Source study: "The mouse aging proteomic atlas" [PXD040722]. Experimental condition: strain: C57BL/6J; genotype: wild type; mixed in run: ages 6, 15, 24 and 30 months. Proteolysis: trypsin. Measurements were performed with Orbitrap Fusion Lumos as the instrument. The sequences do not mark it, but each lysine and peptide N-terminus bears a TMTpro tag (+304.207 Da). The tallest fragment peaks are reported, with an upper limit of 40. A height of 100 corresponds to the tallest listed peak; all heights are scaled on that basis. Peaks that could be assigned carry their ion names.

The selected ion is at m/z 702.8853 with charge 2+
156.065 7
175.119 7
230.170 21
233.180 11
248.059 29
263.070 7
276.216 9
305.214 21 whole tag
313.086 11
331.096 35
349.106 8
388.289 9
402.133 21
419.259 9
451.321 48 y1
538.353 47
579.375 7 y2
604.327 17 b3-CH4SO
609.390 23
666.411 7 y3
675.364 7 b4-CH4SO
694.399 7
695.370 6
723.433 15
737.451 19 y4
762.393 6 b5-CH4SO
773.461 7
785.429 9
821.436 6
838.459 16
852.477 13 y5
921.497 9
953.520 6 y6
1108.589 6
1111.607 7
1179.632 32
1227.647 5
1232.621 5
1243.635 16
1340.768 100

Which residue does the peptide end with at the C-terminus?
Lysine, i.e. K.

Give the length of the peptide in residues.
7 residues.

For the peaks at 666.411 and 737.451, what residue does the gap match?
The observed gap, 71.040, agrees with the residue mass of alanine (A), 71.037.

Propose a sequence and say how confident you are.
M[Oxidation]TDASQK
Probability: 0.99
Alternative assignments: none close

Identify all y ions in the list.
y1, y2, y3, y4, y5 and y6.

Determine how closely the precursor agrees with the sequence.
Calculated m/z: 702.8861; error: -1.1 ppm.

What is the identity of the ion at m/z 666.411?
The peak at m/z 666.411 belongs to y3, i.e. the last 3 residues (SQK), charge 1+.

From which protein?
E3 ubiquitin-protein ligase RNF213 (Rnf213, E9Q555), residues 221 to 227.